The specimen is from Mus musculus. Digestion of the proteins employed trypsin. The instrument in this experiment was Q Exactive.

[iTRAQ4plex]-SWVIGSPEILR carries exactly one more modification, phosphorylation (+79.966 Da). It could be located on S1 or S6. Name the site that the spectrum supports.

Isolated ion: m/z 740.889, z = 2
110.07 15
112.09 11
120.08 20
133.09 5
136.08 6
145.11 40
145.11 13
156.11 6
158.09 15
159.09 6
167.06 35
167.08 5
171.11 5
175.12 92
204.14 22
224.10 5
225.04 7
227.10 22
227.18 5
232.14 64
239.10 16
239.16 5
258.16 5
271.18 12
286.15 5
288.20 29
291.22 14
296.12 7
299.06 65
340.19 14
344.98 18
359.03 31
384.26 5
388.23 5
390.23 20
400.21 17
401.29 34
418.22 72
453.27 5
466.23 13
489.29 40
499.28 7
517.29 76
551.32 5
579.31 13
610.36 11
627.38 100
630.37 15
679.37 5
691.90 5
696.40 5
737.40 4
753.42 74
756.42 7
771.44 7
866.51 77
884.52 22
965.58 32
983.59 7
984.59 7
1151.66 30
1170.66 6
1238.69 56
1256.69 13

Checked against b1 at 232.14, b2 at 418.22 and b3 at 517.29: S6 fits, no fit for S1. The modification is assigned to S6: [iTRAQ4plex]-SWVIGS[Phospho]PEILR.

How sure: 99%
Ion assignments:
175.12 → y1
288.20 → y2
401.29 → y3
627.38 → y5
232.14 → b1
418.22 → b2
517.29 → b3
630.37 → b4
158.09 → y1-NH3
271.18 → y2-NH3
384.26 → y3-NH3
610.36 → y5-NH3
696.40 → y6-H3PO4
753.42 → y7-H3PO4
866.51 → y8-H3PO4
965.58 → y9-H3PO4
1151.66 → y10-H3PO4
400.21 → b2-H2O
499.28 → b3-H2O
756.42 → b6-H3PO4
204.14 → a1
390.23 → a2
489.29 → a3
691.90 → prec-H3PO4++
171.11 → int IG
227.10 → int PE
227.18 → int IL
258.16 → int WV-CO
286.15 → int WV
340.19 → int PEI
453.27 → int PEIL
112.09 → Imm-R-NH3
159.09 → Imm-W
145.11 → intact tag